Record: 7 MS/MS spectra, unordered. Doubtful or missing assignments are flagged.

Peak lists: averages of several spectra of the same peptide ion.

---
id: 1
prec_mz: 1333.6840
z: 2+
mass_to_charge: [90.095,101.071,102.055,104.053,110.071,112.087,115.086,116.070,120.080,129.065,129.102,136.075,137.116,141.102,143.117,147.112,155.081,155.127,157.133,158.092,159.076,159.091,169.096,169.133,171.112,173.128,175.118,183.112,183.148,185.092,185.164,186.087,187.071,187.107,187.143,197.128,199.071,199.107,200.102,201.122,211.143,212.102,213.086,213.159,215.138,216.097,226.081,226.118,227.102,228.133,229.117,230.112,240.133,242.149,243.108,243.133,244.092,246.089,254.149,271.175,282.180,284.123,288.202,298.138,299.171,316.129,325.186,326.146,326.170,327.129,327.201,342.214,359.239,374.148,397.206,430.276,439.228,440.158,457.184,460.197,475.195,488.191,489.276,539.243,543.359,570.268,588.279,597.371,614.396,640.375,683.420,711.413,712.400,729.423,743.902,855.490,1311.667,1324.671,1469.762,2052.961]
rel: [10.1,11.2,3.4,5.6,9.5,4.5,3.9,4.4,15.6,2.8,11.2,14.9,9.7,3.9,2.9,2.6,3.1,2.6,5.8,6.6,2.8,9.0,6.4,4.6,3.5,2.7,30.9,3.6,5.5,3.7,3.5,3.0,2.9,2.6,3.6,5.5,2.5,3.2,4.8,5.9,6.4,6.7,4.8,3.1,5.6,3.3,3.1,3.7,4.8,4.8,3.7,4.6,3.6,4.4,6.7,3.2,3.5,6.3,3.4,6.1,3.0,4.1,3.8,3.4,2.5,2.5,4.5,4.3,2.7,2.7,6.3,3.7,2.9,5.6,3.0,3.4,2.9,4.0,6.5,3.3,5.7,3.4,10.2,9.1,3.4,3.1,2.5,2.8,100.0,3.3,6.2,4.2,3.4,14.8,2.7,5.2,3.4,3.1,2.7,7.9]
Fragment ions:
101.07	imm Q
102.06	imm E
104.05	imm M
112.09	imm R-NH3
120.08	imm F
158.09	y1-NH3
159.08	int. GT
171.11	int. TP-CO
173.13	int. LS-CO
175.12	y1
183.11	int. LS-H2O
187.07	int. N[Deamidated]A
187.14	int. TL-CO
197.13	int. TL-H2O
199.11	int. TP
201.12	int. LS
212.10	int. QT-H2O
215.14	int. TL
229.12	int. VE
230.11	int. QT
243.11	int. NQ
246.09	b2
271.18	y2-NH3
288.20	y2
327.20	int. ALAA
342.21	y3-NH3
359.24	y3
374.15	b3
430.28	y4
457.18	b4-H2O
475.20	b4
543.36	y5
570.27	b5-H2O
588.28	b5
597.37	y6-NH3
614.40	y6
712.40	y7-NH3
729.42	y7
743.90	y13++
1324.67	precursor-H2O++
1469.76	y13-NH3
2052.96	b18
Best match: MNQTLLSSFGTPFERVEN[Deamidated]ALAALR
Est. probability: 99%
Lower-ranked matches: none
Molecular formula: C117H188N32O37S | Protein match: 3,4-dihydroxy-2-butanone 4-phosphate synthase (ribB, P0A7J0) | Species: Escherichia coli

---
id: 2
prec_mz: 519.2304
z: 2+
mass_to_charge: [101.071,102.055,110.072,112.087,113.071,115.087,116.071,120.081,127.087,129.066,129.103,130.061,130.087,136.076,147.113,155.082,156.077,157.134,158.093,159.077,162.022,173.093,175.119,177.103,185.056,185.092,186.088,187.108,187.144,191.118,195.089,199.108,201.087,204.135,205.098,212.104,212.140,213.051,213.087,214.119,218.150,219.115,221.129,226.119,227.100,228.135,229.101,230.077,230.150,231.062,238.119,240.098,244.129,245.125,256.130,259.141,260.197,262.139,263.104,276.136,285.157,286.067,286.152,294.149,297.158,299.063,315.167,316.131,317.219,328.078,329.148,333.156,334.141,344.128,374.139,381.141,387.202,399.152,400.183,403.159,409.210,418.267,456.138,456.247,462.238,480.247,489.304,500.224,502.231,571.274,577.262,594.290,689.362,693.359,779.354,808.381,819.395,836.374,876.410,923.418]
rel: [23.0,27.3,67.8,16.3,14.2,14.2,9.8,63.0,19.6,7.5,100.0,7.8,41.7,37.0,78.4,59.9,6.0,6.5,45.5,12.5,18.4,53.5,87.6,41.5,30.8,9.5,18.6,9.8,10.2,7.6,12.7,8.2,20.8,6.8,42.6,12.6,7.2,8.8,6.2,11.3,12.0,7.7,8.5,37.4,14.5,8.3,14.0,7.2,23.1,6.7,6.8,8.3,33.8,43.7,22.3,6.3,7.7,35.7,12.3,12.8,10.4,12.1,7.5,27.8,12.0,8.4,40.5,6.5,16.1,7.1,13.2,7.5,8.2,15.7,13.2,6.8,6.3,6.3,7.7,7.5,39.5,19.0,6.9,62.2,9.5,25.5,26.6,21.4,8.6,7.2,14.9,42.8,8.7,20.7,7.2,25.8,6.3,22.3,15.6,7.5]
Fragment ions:
120.08	imm F
129.10	y1-H2O
130.09	y1-NH3
147.11	y1
213.05	b2-NH3
230.08	b2
244.13	y2-H2O
262.14	y2
285.16	int. VNA
328.08	b3-NH3
329.15	int. DVN
333.16	int. NAF
334.14	int. AFD
400.18	int. DVNA
409.21	y3
462.24	y4-H2O
480.25	y4
577.26	y5-NH3
594.29	y5
693.36	y6
808.38	y7
923.42	y8
Best match: NN[Deamidated]DVNAFDK
Est. probability: 80%
Lower-ranked matches: N[Deamidated]NDVNAFDK (20%)
Localization is not certain.
Protein match: Acyl-coenzyme A dehydrogenase (fadE, Q47146) | Species: Escherichia coli

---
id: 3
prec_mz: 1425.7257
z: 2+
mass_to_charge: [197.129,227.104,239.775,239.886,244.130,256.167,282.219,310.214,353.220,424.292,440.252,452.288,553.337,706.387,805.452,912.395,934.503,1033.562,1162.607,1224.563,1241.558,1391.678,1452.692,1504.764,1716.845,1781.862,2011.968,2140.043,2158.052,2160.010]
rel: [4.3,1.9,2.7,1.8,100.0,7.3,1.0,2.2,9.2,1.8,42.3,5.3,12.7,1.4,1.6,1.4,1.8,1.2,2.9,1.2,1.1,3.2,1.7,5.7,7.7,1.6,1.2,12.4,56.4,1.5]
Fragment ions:
706.39	y6
805.45	y7
934.50	y8
1033.56	y9
1162.61	y10
1391.68	y13
1504.76	y14
1716.85	y16
Best match: PAPAAGVKEVN[Deamidated]VPDIGGDEVEVTEVMVK
Est. probability: 90%
Lower-ranked matches: none
Molecular formula: C124H204N30O44S | Protein match: Dihydrolipoyllysine-residue acetyltransferase component of pyruvate dehydrogenase complex (aceF, P06959) | Species: Escherichia coli

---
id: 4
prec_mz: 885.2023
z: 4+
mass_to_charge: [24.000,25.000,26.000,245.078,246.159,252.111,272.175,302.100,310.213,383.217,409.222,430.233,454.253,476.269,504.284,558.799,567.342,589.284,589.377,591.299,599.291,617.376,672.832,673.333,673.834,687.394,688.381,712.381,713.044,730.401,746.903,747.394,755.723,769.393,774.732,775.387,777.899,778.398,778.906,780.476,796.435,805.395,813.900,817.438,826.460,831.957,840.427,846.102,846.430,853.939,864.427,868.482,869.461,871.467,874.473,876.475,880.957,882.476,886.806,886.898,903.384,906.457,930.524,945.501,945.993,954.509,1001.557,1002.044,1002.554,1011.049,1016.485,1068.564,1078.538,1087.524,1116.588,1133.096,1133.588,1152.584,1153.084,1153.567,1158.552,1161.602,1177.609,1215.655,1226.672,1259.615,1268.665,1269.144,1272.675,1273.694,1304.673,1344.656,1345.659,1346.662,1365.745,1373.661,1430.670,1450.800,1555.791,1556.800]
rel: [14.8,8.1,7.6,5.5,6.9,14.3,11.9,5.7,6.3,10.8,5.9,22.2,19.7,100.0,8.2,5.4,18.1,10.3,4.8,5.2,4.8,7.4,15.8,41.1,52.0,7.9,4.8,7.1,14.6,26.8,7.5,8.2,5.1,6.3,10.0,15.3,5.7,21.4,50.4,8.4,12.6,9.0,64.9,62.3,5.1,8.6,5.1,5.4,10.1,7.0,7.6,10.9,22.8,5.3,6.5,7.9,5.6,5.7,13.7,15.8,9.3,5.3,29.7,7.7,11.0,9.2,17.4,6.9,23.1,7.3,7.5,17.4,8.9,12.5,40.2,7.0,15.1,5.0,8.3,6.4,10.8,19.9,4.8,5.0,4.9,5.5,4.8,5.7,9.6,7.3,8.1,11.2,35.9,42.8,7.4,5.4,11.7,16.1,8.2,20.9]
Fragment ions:
246.16	y2
302.10	int. DEG
383.22	y3
409.22	y7++
454.25	y4
558.80	y10++
567.34	y5
713.04	b19+++
730.40	y6
747.39	b12++
817.44	y7
846.43	b23+++
874.47	b15-NH3++
880.96	precursor-NH3++++
930.52	y8
945.99	b17-H2O++
1001.56	y9
1002.55	b18-H2O++
1078.54	y21-H2O++
1087.52	y21++
1116.59	y10
1133.59	b20++
1153.08	b21-H2O++
1153.57	b21-NH3++
1215.66	y11
1269.14	b23++
1272.68	y12
1273.69	y12 13C
1304.67	b24++
Best match: N[Deamidated]HSHLWKPLLHEVATGSLDEGVDALSYLAHAR
Est. probability: 90%
Lower-ranked matches: none
Molecular formula: C158H241N45O48 | Protein match: Type II NADH:quinone oxidoreductase (ndh, P00393) | Species: Escherichia coli

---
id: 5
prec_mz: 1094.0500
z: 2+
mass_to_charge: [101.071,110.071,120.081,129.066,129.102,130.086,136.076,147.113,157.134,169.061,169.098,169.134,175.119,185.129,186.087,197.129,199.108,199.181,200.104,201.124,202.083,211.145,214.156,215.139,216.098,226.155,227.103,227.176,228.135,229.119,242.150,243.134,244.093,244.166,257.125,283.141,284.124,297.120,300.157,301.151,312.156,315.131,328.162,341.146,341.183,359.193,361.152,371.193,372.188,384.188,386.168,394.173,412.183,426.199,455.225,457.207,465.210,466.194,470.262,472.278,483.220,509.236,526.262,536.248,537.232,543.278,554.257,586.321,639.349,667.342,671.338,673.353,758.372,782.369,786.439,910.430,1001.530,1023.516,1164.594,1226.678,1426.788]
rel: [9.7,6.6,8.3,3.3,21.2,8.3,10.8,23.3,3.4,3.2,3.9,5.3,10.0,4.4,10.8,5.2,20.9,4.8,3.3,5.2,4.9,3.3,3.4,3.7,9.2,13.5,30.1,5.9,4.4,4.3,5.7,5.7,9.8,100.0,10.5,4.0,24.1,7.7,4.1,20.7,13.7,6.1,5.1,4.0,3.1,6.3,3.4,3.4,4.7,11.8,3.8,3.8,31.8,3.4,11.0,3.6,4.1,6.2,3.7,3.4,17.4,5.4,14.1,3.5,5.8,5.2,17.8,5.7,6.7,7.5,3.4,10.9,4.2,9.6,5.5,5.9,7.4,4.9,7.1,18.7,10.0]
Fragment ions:
101.07	imm Q
129.10	y1-H2O
130.09	y1-NH3
136.08	imm Y
147.11	y1
157.13	int. AL-CO
185.13	int. AL
186.09	int. GQ
199.11	a2
200.10	int. QA
201.12	int. LS
202.08	int. SN
214.16	int. QL-CO
216.10	int. SQ
226.16	y2-H2O
227.10	b2
228.14	int. NL
229.12	int. LD
242.15	int. QL
244.09	int. DQ
244.17	y2
257.13	int. GQA
284.12	b3
297.12	int. EGQ-H2O
300.16	int. ALD
315.13	int. EGQ
328.16	int. GQAA
341.18	y3-H2O
359.19	y3
371.19	int. AALD
384.19	a4
386.17	int. EGQA
394.17	b4-H2O
412.18	b4
455.23	a5
465.21	b5-H2O
466.19	b5-NH3
470.26	int. LDQL
472.28	y4
483.22	b5
526.26	a6
536.25	b6-H2O
537.23	b6-NH3
554.26	b6
586.32	y5
639.35	a7
667.34	b7
673.35	y6
782.37	b8
786.44	y7
910.43	b9
1001.53	y9
1023.52	b10
1164.59	y10
Best match: PEGQAALDQLYSQLSNLDPK
Est. probability: 99%
Lower-ranked matches: none
Molecular formula: C95H151N25O34 | Protein match: Outer membrane protein A (ompA, P0A910) | Species: Escherichia coli

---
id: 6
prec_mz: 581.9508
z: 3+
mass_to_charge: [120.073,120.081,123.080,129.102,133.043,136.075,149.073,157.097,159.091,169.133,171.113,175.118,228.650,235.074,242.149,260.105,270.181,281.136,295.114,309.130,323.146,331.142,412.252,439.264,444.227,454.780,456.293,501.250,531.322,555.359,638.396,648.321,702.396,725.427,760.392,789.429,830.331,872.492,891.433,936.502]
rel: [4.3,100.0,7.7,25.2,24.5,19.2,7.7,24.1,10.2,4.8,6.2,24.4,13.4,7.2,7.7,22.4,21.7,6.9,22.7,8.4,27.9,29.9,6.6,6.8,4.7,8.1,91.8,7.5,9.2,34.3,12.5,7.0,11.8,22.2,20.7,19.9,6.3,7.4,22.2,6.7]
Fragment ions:
120.08	imm F
133.04	imm C(cam)
171.11	int. LG
175.12	y1
228.65	y4++
235.07	int. SM[Oxidation]
242.15	int. ALG
260.11	b2
331.14	b3
439.26	y4-NH3
444.23	b4
456.29	y4
501.25	b5
555.36	y5
638.40	y6-CH4SO
648.32	b6
702.40	y6
725.43	y7-CH4SO
789.43	y7
872.49	y8-CH4SO
936.50	y8
Best match: MQALGFC[Carbamidomethyl]FSM[Oxidation]VPAIR
Est. probability: 99%
Lower-ranked matches: none
Molecular formula: C77H122N20O20S3 | Protein match: PTS system mannose-specific EIID component (manZ, P69805) | Species: Escherichia coli

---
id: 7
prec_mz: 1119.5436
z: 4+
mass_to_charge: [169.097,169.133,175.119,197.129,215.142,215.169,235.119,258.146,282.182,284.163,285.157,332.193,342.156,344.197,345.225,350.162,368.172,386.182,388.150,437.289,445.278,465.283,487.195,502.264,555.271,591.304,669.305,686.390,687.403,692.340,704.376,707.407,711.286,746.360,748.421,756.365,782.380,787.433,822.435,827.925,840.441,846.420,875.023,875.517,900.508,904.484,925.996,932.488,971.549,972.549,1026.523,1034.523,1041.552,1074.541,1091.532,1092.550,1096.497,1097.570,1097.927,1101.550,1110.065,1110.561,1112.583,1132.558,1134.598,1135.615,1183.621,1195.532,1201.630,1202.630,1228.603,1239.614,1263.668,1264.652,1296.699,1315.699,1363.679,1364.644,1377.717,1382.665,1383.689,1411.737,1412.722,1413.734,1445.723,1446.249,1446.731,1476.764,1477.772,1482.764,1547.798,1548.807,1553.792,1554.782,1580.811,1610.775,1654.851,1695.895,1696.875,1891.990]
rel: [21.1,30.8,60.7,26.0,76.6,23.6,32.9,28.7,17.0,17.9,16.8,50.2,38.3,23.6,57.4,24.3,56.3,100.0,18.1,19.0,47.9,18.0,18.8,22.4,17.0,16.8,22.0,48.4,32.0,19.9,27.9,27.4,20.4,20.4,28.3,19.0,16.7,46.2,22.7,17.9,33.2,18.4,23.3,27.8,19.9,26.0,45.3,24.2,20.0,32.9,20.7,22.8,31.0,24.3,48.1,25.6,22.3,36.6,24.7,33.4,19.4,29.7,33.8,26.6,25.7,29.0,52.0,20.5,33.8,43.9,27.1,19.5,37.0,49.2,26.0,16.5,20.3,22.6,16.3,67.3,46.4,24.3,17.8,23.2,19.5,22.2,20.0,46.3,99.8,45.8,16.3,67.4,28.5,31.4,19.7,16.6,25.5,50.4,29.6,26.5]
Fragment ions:
175.12	y1
284.16	int. SPV
344.20	int. VIM
345.23	y3
388.15	int. ADNS
555.27	int. PVTAAD
591.30	y5
704.38	y6
827.93	y16++
904.48	y8
926.00	y18++
1026.52	y20++
1041.55	y9
1112.58	y10
1132.56	y33+++
1183.62	y11
1296.70	y12
1383.69	y27++
1411.74	y13
1412.72	y13 13C
1413.73	y13 13C2
1482.76	y14
1553.79	y15
1554.78	y15 13C
1654.85	y16
Best match: N[Deamidated]AGDAIM[Oxidation]QVYDGTKPMDVVSKADNSPVTAADIAAHTVIMDGLR
Est. probability: 60%
Lower-ranked matches: NAGDAIM[Oxidation]QVYDGTKPMDVVSKADN[Deamidated]SPVTAADIAAHTVIMDGLR (20%); NAGDAIMQVYDGTKPM[Oxidation]DVVSKADN[Deamidated]SPVTAADIAAHTVIMDGLR (10%)
Localization is not certain.
Protein match: 3'(2'),5'-bisphosphate nucleotidase CysQ (cysQ, P22255) | Species: Escherichia coli

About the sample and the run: The analysed material came from Escherichia coli. The data were collected using HCD fragmentation.